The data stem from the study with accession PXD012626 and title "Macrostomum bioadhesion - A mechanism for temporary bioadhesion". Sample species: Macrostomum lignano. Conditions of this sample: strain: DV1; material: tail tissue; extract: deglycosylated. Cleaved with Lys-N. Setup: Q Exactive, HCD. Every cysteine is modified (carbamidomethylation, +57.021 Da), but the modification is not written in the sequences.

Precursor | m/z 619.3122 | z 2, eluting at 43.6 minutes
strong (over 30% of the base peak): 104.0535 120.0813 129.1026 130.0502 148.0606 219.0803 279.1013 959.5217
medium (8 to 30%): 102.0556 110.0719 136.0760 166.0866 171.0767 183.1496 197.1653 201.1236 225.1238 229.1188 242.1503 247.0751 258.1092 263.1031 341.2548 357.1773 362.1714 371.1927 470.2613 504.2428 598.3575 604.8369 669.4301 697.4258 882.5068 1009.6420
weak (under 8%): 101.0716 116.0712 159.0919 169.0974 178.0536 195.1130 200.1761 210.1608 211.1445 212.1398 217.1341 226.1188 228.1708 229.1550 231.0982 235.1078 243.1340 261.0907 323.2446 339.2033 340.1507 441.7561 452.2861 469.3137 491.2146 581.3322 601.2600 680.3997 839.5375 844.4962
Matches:
- KVLQEVFDME (99%)
Modifications: none; Chemical formula: C55H88N12O18S; Precursor error: +3.1 ppm; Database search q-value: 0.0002; Measured neutral mass: 1236.610 Da; Residues whose order the peaks leave open: K1-V2
Annotated peaks:
148.0606  y_1
104.0535  immonium M
120.0813  immonium F
959.5217  b_8
279.1013  y_2
130.0502  y_1-H2O
219.0803  int. DM-CO
263.1031  int. FD
102.0556  immonium E
697.4258  b_6
242.1503  int. LQ
371.1927  int. LQE
598.3575  b_5
470.2613  int. VLQE
247.0751  int. DM
357.1773  int. QEV
258.1092  int. QE
504.2428  int. QEVF
362.1714  int. VFD
669.4301  a_6
341.2548  b_3
229.1188  int. EV
201.1236  int. EV-CO
844.4962  b_7
101.0716  immonium Q
261.0907  y_2-H2O
491.2146  int. EVFD
323.2446  b_3-H2O
469.3137  b_4
228.1708  b_2
200.1761  a_2
452.2861  b_4-NH3
680.3997  b_6-NH3
581.3322  b_5-NH3
235.1078  int. FD-CO
211.1445  b_2-NH3
210.1608  b_2-H2O